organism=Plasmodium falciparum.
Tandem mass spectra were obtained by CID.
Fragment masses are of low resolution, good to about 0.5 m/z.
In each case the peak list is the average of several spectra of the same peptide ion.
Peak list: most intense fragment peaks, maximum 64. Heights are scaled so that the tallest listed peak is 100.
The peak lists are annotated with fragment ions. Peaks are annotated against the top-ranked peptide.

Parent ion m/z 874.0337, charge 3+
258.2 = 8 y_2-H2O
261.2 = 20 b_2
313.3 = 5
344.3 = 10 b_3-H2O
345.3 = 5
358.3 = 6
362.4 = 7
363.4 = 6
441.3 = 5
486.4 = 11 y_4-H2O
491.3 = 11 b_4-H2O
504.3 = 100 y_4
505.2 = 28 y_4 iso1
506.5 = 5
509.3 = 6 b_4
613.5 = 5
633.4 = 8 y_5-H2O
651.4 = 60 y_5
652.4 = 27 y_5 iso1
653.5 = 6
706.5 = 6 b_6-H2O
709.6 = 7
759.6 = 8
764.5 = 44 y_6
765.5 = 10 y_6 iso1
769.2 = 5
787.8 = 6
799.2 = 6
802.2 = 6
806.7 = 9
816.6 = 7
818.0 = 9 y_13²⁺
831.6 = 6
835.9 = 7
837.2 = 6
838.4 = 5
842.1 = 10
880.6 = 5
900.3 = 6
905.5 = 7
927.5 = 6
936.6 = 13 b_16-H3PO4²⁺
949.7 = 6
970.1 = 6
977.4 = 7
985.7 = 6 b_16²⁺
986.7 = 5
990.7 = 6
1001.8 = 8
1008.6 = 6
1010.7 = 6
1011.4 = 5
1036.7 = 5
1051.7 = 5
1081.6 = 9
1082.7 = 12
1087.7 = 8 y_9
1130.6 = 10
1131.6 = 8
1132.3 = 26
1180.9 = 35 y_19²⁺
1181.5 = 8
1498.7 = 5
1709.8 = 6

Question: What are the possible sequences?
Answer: FITFNTFDNHS(+79.97)EGS(+79.97)VIFPMEK
P(correct): 90%